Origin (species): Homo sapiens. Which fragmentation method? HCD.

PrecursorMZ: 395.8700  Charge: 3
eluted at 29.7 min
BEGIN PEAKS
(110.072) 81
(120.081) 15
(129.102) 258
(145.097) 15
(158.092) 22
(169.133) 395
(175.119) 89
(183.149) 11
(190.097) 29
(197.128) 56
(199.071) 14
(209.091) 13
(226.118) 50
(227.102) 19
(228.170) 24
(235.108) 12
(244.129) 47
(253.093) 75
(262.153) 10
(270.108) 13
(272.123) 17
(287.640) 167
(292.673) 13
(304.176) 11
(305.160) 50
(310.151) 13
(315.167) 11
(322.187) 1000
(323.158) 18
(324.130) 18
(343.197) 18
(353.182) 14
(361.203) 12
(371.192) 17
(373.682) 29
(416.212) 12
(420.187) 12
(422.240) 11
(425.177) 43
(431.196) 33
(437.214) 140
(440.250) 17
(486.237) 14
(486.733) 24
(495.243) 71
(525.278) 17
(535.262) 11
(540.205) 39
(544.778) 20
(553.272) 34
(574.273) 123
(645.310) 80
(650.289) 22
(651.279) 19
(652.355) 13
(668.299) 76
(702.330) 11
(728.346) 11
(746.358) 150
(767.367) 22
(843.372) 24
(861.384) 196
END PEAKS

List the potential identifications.
- PVKDTAHDFR (99%)

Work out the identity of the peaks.
110.072 = immonium H | 120.081 = immonium F | 158.092 = y1-17 | 169.133 = a2 | 175.119 = y1 | 197.128 = b2 | 228.170 = VK internal | 244.129 = KD internal | 253.093 = HD internal | 287.640 = y4(2+) | 304.176 = y2-18 | 305.160 = y2-17 | 310.151 = TAH internal | 322.187 = y2 | 323.158 = y5(2+) | 324.130 = AHD internal | 343.197 = VKD internal | 373.682 = y6(2+) | 416.212 = KDTA internal | 420.187 = y3-17 | 422.240 = b4-18 | 425.177 = DTAH internal | 431.196 = y7(2+) | 437.214 = y3 | 440.250 = b4 | 486.237 = y8-18(2+) | 486.733 = y8-17(2+) | 495.243 = y8(2+) | 544.778 = y9(2+) | 574.273 = y4 | 645.310 = y5 | 728.346 = y6-18 | 746.358 = y6 | 843.372 = y7-18 | 861.384 = y7

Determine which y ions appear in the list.
y1, y2, y3, y4, y5, y6, y7, y8 and y9.

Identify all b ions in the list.
b2 and b4.

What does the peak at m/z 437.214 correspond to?
m/z 437.214 is y3: the last 3 residues (DFR), charge 1+.